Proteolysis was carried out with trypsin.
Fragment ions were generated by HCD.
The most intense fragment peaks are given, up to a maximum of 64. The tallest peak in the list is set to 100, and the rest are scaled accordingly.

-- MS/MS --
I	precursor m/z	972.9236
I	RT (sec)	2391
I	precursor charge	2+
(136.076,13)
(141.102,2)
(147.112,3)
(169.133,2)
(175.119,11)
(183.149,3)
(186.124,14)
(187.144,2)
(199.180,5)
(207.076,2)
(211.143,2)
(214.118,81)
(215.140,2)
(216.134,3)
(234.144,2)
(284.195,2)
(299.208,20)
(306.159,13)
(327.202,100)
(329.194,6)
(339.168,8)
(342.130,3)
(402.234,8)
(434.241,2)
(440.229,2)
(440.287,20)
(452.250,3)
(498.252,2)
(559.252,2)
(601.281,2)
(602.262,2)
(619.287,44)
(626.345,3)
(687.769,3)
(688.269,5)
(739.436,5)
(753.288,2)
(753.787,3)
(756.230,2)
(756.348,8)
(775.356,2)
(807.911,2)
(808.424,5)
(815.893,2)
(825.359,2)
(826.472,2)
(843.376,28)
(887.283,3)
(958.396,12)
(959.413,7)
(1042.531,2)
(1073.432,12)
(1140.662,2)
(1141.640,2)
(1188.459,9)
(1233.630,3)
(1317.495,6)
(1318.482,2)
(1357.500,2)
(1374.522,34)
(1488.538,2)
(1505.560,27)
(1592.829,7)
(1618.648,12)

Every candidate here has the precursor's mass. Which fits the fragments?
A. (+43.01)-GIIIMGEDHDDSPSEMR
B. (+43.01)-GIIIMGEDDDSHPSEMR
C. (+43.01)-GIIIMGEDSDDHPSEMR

Answer: B

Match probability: 0.99
Fragment assignments: 327.20 b_3 | 214.12 b_2 | 619.29 y_5 | 1374.52 y_12 | 843.38 y_7 | 1505.56 y_13 | 440.29 b_4 | 299.21 a_3 | 186.12 a_2 | 306.16 y_2 | 1618.65 y_14 | 1073.43 y_9 | 958.40 y_8 | 175.12 y_1 | 1188.46 y_10 | 756.35 y_6 | 1317.50 y_11 | 687.77 y_12^2+ | 753.79 y_13^2+ isotope | 753.29 y_13^2+ | 1357.50 y_12-NH3 | 1488.54 y_13-NH3 | 602.26 y_5-NH3 | 825.36 y_7-H2O | 601.28 y_5-H2O